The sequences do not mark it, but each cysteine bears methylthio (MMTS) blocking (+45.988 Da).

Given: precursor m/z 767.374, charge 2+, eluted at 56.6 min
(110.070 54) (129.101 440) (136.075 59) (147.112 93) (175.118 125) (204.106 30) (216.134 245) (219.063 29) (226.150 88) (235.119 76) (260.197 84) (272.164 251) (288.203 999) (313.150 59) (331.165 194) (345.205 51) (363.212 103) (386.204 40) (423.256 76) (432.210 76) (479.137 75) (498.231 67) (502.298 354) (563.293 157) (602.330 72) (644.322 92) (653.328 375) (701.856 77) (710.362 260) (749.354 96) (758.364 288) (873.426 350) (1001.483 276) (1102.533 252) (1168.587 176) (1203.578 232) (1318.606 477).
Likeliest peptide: SKDTTQYFYQPR
Confidence: highly likely, 90%
Modified residues: none; Theoretical neutral mass: 1532.7260 Da; Species: Heligmosomoides polygyrus; Measured neutral mass: 1532.733 Da
Ion assignments:
(110.070 54)(unknown) (129.101 440)(unknown) (136.075 59)(imm(Y)) (147.112 93)(unknown) (175.118 125)(y1) (204.106 30)(unknown) (216.134 245)(b2) (219.063 29)(unknown) (226.150 88)(unknown) (235.119 76)(unknown) (260.197 84)(unknown) (272.164 251)(unknown) (288.203 999)(unknown) (313.150 59)(b3-H2O) (331.165 194)(b3) (345.205 51)(unknown) (363.212 103)(unknown) (386.204 40)(unknown) (423.256 76)(unknown) (432.210 76)(b4) (479.137 75)(unknown) (498.231 67)(unknown) (502.298 354)(unknown) (563.293 157)(y4) (602.330 72)(unknown) (644.322 92)(unknown) (653.328 375)(unknown) (701.856 77)(unknown) (710.362 260)(y5) (749.354 96)(unknown) (758.364 288)(precursor-H2O(2+)) (873.426 350)(y6) (1001.483 276)(y7) (1102.533 252)(y8) (1168.587 176)(unknown) (1203.578 232)(y9) (1318.606 477)(y10).

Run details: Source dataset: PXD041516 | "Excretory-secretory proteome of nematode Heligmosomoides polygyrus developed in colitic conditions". Origin (species): Heligmosomoides polygyrus bakeri. L4 larvae collected 6 days post infection, cultured in vitro by sex; excretory-secretory proteins trypsin digested; LC-MS/MS on LTQ Orbitrap Elite (HCD); Mascot search against NCBInr Nematoda. Proteins were digested with trypsin. Spectra from LTQ Orbitrap Elite.